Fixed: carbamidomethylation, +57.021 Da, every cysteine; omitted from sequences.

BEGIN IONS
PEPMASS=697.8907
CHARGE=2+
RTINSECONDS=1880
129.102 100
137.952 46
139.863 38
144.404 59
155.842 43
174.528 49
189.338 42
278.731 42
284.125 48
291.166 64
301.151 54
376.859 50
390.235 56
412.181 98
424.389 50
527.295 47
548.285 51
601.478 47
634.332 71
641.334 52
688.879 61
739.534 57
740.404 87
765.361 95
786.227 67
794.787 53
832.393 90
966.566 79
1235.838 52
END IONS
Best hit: QTAQLIVNHVGSK
Conf.: near certain, 99%
Competing matches: n/a
Monoisotopic mass: 1393.7678 Da
Precursor mass error: -0.7 ppm
Backbone bonds with an ion: 7 of 12
Protein match: Family with sequence similarity 120 member C (FAM120C, A0A671VDP7)
Residues: 131-143
Neutral mass: 1393.767 Da
Stretches of unproven order: Q1-A3, G11-K13
Peaks accounted for: 129.102 -> y1-H2O+, 284.125 -> b3-NH3+, 291.166 -> y3+, 301.151 -> b3+, 390.235 -> y4+, 412.181 -> b4-NH3+, 527.295 -> y5+, 641.334 -> y6+, 688.879 -> precursor-H2O++, 740.404 -> y7+, 966.566 -> y9+

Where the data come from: Taxonomy: Sparus aurata. Digestion was done with trypsin. For these measurements the instrument was Q Exactive.